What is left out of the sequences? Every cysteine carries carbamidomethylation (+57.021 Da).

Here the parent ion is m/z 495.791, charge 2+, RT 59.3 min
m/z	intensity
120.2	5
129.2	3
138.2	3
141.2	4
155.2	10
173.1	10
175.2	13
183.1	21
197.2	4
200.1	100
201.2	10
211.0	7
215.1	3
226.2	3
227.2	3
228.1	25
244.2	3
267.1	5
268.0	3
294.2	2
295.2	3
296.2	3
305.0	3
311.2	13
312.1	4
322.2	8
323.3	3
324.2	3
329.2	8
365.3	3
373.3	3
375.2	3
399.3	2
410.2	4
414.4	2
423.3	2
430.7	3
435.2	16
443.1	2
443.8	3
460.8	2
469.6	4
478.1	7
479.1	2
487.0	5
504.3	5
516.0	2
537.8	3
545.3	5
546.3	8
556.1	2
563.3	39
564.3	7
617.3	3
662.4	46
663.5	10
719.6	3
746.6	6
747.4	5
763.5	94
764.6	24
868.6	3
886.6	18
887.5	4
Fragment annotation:
m/z 175.2: y1
m/z 322.2: y2
m/z 435.2: y3
m/z 563.3: y4
m/z 662.4: y5
m/z 763.5: y6
m/z 228.1: b2
m/z 329.2: b3
m/z 545.3: y4-H2O
m/z 546.3: y4-NH3
m/z 311.2: b3-H2O
m/z 410.2: b4-H2O
m/z 200.1: a2
m/z 120.2: imm(F)
m/z 564.3: y4 13C
m/z 663.5: y5 13C
m/z 764.6: y6 13C
Best match: NLTVQIFR (secure)
PTMs: none
Formula: C45H75N13O12
Calculated mass: 989.5658 Da
Intensity explained: 67%
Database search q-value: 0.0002
Precursor neutral mass: 989.567 Da
Residues the ladder does not order: N1-L2

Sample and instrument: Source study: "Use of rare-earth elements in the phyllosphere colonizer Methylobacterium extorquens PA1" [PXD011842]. In terms of species, the sample is from Methylorubrum extorquens PA1. Sample details: strain: PA1; material: bacterial cells. Proteins were proteolysed with trypsin. For these measurements the instrument was Orbitrap Fusion and fragmentation was done by HCD. Fragment m/z values are accurate only to about 0.5.